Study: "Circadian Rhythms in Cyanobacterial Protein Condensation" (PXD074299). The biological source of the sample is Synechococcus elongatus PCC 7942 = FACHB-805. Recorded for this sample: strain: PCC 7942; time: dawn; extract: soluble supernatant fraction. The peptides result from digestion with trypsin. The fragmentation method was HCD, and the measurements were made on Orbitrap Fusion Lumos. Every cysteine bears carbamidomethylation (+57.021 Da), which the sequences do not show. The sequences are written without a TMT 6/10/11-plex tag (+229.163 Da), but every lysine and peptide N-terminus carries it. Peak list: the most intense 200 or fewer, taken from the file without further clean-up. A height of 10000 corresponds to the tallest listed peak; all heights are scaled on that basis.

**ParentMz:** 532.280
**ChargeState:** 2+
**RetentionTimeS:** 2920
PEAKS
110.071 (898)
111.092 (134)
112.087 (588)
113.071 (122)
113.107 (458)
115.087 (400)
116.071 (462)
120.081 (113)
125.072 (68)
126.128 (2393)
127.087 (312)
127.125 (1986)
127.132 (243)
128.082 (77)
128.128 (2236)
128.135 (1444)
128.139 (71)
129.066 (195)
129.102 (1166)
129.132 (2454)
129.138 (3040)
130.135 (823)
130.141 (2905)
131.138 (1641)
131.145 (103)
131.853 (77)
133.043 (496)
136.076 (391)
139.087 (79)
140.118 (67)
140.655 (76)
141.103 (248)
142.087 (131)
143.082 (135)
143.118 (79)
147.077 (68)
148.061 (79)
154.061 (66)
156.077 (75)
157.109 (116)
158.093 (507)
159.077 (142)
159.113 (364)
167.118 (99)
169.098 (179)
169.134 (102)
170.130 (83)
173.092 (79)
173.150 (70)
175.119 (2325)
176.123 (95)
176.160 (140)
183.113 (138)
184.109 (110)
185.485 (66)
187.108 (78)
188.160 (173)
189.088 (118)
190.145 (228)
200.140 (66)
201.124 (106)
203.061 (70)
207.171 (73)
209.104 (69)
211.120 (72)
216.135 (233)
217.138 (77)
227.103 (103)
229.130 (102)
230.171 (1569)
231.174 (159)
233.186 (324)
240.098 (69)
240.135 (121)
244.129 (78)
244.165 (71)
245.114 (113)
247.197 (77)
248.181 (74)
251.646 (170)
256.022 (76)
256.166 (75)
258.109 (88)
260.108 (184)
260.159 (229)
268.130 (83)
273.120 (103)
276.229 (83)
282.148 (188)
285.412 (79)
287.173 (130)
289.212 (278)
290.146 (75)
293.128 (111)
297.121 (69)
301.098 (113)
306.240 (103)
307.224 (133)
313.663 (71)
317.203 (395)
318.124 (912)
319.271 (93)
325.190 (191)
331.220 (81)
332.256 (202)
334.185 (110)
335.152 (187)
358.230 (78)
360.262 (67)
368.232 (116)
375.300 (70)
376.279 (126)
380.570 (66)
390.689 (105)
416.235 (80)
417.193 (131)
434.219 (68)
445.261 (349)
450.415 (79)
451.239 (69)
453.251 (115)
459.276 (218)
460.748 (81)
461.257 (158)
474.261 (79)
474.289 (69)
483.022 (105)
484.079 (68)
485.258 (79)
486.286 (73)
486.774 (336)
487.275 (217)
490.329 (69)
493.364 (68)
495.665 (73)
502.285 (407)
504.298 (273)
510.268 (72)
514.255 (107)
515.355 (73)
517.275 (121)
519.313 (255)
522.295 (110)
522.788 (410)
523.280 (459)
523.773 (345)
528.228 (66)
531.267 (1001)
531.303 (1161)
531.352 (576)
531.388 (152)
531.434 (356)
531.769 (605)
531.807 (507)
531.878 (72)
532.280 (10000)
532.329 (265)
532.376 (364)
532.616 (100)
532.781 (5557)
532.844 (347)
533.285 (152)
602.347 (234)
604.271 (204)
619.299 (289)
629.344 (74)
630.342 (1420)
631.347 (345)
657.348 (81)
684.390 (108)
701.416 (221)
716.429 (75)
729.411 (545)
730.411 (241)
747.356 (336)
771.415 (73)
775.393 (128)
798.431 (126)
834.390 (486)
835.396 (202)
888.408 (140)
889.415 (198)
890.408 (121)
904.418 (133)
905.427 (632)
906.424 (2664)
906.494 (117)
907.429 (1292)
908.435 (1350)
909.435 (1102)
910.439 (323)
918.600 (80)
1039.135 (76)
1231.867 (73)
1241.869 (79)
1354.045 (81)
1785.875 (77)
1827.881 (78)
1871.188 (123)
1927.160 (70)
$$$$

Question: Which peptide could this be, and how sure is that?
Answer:
* SQGQVCR, 99%

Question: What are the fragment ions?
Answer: 112.087: immonium R-NH3, 126.128: reporter, 127.125: reporter, 127.132: reporter, 128.128: reporter, 128.135: reporter, 128.139: reporter, 129.132: reporter, 129.138: reporter, 130.135: reporter, 130.141: reporter, 131.138: reporter, 131.145: reporter, 133.043: immonium C(cam), 157.109: y1-H2O, 158.093: y1-NH3, 175.119: y1, 176.123: y1+i, 230.171: intact tag, 231.174: intact tag+i, 317.203: b1, 318.124: y2-NH3, 335.152: y2, 417.193: y3-NH3, 434.219: y3, 445.261: b2, 474.289: a3, 485.258: b3-NH3, 502.285: b3, 523.280: precursor-H2O²⁺, 523.773: precursor-H2O²⁺+i, 532.280: precursor²⁺, 602.347: a4, 619.299: y5, 630.342: b4, 631.347: b4+i, 701.416: a5, 729.411: b5, 730.411: b5+i, 747.356: y6

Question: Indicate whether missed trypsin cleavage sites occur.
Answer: Zero missed sites.

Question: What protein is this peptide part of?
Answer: ATPase (Synpcc7942_2071, Q31LG8), residues 546 to 552; the same sequence is also encoded elsewhere (other genes: 1).

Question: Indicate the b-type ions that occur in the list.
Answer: b1, b2, b3, b4 and b5.